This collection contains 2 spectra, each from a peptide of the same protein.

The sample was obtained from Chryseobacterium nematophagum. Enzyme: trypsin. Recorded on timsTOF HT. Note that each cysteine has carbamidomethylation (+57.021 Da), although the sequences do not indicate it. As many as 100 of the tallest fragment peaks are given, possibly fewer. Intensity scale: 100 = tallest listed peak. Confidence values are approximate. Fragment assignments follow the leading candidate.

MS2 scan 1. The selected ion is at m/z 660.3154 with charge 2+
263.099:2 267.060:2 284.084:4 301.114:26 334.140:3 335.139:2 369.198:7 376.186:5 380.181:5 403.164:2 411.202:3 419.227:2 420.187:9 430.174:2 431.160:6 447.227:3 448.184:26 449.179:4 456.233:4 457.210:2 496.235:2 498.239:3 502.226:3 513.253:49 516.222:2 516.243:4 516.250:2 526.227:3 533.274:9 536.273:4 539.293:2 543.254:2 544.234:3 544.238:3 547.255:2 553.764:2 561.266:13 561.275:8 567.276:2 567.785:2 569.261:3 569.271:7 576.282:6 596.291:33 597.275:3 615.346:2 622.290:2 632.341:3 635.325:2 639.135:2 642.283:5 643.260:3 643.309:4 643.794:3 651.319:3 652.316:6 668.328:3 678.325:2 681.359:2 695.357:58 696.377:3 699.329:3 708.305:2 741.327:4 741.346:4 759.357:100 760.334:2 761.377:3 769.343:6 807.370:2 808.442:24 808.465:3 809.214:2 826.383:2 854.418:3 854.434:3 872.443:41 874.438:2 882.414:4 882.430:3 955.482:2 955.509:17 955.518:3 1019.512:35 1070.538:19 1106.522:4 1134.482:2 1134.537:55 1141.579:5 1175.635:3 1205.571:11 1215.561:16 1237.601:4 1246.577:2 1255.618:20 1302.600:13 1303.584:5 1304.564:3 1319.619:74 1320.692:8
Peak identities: y3 +HGR (369.20); y4 +S (456.23); y5 +G (513.25); y7 +VM[+15.9949] (759.36); y7++ (380.18); y8 +I (872.44); y9 +F (1019.51); y10 +D (1134.54); y11 +A (1205.57); b3 +NAD (301.11); b4 +F (448.18); b5 +I (561.27); b7 +VM[+15.9949] (807.37); y6-CH4SO (596.29); y6-H2O (642.28); y6-NH3 (643.26); y7-CH4SO (695.36); y7-H2O (741.35); y8-CH4SO (808.44); y8-H2O (854.43); y9-CH4SO (955.51); y10-CH4SO (1070.54); y11-CH4SO (1141.58); b3-NH3 (284.08); b4-H2O (430.17); b4-NH3 (431.16); b5-H2O (543.25); b5-NH3 (544.24); b6-NH3 (643.31); a4 (420.19); a5 (533.27); p (1319.62); int. ADF (334.14); int. DFI (376.19); int. ADFI (447.23)
Candidate peptides:
- NADFIVM[+15.9949]GSHGR (prob. 0.99)

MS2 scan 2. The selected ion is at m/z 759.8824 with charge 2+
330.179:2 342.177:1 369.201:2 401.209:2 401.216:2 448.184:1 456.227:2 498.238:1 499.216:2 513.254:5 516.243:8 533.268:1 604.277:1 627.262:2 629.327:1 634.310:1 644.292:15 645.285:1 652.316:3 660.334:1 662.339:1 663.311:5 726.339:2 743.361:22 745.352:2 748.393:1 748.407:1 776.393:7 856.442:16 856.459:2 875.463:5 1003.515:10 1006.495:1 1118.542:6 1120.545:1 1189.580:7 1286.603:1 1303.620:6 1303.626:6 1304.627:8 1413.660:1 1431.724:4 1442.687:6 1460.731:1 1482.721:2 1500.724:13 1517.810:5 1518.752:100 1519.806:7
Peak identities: y3 +HGR (369.20); y4 +S (456.23); y5 +G (513.25); y6 +M (644.29); y7 +V (743.36); y8 +I (856.44); y9 +F (1003.52); y10 +D (1118.54); y11 +A (1189.58); y12 +N (1303.62); y12++ (652.32); y13 +K (1431.72); b3 +SKN (330.18); b4 +A (401.22); b5 +D (516.24); b6 +F (663.31); b7 +I (776.39); b8 +V (875.46); b9 +M (1006.50); y6-NH3 (627.26); y7-NH3 (726.34); y12-NH3 (1286.60); b5-H2O (498.24); b5-NH3 (499.22); p (1518.75); int. NADF (448.18); y12 iso1 (1304.63)
Candidate peptides:
- SKNADFIVMGSHGR (prob. 0.99)

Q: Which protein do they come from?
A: Universal stress protein (D1631_06510, A0A3M7L8Y3).

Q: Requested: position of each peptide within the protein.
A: SKNADFIVMGSHGR (102-115), NADFIVMGSHGR (104-115).

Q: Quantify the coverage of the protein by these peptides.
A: Covered residues: 14/145 (10%).